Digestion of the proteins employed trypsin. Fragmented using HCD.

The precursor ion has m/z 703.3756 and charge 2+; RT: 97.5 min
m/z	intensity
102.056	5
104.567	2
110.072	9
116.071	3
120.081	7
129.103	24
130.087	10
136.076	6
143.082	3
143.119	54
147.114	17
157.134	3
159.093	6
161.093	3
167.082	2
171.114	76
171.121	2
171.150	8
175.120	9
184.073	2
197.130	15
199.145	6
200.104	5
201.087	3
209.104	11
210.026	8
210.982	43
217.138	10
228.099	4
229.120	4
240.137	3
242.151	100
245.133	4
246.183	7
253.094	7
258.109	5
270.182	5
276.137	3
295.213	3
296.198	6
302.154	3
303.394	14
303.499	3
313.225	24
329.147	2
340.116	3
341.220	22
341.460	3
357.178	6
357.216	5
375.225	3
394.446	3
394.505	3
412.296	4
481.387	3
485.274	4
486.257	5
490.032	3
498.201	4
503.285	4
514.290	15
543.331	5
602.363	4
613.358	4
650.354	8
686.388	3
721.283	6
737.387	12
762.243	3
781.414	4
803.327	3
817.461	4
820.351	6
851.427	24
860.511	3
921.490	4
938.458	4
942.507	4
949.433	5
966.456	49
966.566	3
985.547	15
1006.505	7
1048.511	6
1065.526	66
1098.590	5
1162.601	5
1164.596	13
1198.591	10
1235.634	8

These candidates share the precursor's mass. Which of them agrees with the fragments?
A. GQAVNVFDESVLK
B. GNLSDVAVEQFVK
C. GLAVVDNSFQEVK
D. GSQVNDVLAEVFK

Option C, GLAVVDNSFQEVK. Series b and y, matched ions: 1 for A, 3 for B, 14 for C and 1 for D.

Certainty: very strong
Fragment matches:
mz,ion
102.056,imm(E)
120.081,imm(F)
129.103,y1-H2O
130.087,y1-NH3
143.119,a2
147.114,y1
171.114,b2
171.150,internal VV-CO
199.145,internal VV
229.120,internal EV
242.151,b3
246.183,y2
258.109,internal QE
270.182,internal AVV
276.137,internal FQ
313.225,a4
329.147,internal VDN
341.220,b4
357.178,internal QEV
357.216,y3-H2O
375.225,y3
485.274,y4-H2O
486.257,y4-NH3
503.285,y4
650.354,y5
737.387,y6
851.427,y7
949.433,y8-NH3
966.456,y8
1065.526,y9
1164.596,y10
1235.634,y11